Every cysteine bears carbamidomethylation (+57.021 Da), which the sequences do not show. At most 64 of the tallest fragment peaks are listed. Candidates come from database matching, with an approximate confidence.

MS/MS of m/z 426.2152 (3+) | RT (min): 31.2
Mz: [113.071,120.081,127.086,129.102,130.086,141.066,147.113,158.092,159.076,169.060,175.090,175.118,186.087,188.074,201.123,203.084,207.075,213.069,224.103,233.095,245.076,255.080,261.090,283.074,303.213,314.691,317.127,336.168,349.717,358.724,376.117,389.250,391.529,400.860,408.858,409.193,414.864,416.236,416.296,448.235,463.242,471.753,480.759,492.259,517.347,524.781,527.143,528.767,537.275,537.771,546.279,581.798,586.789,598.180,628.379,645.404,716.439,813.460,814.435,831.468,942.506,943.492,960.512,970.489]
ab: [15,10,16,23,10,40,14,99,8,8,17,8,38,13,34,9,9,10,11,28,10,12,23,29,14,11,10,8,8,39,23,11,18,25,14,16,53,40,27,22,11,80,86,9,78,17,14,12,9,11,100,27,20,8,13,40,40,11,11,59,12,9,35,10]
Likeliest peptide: NAMEDAQTLRK
Conf.: 99%
PTMs: none | Calculated mass: 1275.6241 Da | Precursor mass error: -0.3 ppm | Backbone bonds with an ion: 10 of 10 | Protein's organism: Homo sapiens | Precursor neutral mass: 1275.624 Da | Order taken from the database: none
Assignments:
ion	m/z
y1-H2O	129.102
y1-NH3	130.086
y1	147.113
a2	158.092
b2-NH3	169.060
int AM-CO	175.090
b2	186.087
int AM	203.084
int ME-CO	233.095
int ED	245.076
int ME	261.090
y2	303.213
y5-NH3^2+	314.691
b3	317.127
y6-H2O^2+	349.717
y6^2+	358.724
int MED	376.117
y7^2+	416.236
y3	416.296
y8-H2O^2+	471.753
y8^2+	480.759
y4	517.347
y9-H2O^2+	537.275
y9-NH3^2+	537.771
y9^2+	546.279
y10^2+	581.798
y5-NH3	628.379
y5	645.404
y6	716.439
y7-H2O	813.460
y7-NH3	814.435
y7	831.468
y8-H2O	942.506
y8-NH3	943.492
y8	960.512

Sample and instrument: Biological source: Homo sapiens. Fragmented by HCD.